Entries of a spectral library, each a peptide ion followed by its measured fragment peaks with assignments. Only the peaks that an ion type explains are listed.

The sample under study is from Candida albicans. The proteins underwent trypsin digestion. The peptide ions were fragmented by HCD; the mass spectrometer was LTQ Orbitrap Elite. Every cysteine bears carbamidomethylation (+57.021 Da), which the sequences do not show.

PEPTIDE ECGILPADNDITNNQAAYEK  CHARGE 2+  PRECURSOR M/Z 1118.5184
147.114 12 <y1>
218.060 10 <CG internal>
272.071 24 <b2-H2O>
276.159 12 <y2>
284.125 9 <PAD internal>
290.082 25 <b2>
329.093 64 <b3-H2O>
331.146 32 <CGI internal>
347.104 74 <b3>
432.193 36 <a4>
439.220 19 <y3>
442.178 35 <b4-H2O>
460.189 57 <b4>
510.258 16 <y4>
513.197 24 <PADND internal>
545.281 23 <a5>
573.275 16 <b5>
581.301 12 <y5>
626.281 11 <PADNDI internal>
823.395 14 <y7>
832.388 26 <y15++>
937.446 15 <y8>
1038.492 33 <y9>
1151.576 14 <y10>
1380.651 11 <y12>
1495.672 12 <y13>
1646.744 16 <y15-NH3>
1663.767 100 <y15>
1776.856 14 <y16>
Assignment confidence: 0.99

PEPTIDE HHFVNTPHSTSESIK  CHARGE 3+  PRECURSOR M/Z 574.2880
110.072 100 <immonium H>
120.082 12 <immonium F>
129.103 46 <y1-H2O>
130.087 30 <y1-NH3>
147.114 32 <y1>
207.126 5 <PH-CO internal>
235.120 9 <PH internal>
247.129 9 <a2>
257.141 9 <HF-CO internal>
260.199 6 <y2>
275.127 33 <b2>
285.136 13 <HF internal>
347.232 6 <y3>
404.186 9 <b3-H2O>
422.198 5 <b3>
444.730 5 <y8++>
493.256 7 <y9++>
521.263 4 <b4>
528.600 6 <y14+++>
528.937 6 <y14+++ 13C>
635.304 5 <b5>
718.347 5 <b6-H2O>
722.329 5 <b13-H2O++>
723.865 4 <y13++>
736.354 5 <b6>
751.387 16 <y7>
888.446 7 <y8>
985.506 11 <y9>
Assignment confidence: 0.99

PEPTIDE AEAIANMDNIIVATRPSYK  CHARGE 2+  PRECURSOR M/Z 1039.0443
129.103 17 <y1-H2O>
136.076 21 <immonium Y>
147.114 16 <y1>
201.089 52 <b2>
272.126 100 <b3>
357.216 20 <a4>
385.210 18 <b4>
494.264 16 <y4>
751.419 15 <y6>
822.456 35 <y7>
921.523 28 <y8>
1034.613 39 <y9>
1261.744 15 <y11>
1621.847 19 <y14>
1622.849 23 <y14 13C>
1692.902 25 <y15>
Assignment confidence: 0.99

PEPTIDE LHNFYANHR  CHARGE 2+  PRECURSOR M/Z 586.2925
110.072 100 <immonium H>
120.082 19 <immonium F>
136.076 30 <immonium Y>
175.120 48 <y1>
223.157 23 <a2>
251.151 77 <b2>
252.111 13 <HN internal>
283.146 42 <FY-CO internal>
311.140 24 <FY internal>
365.196 13 <b3>
497.263 12 <y4>
529.753 19 <y8++>
660.326 17 <y5>
807.396 26 <y6>
904.410 13 <y7-NH3>
921.437 69 <y7>
Assignment confidence: 0.99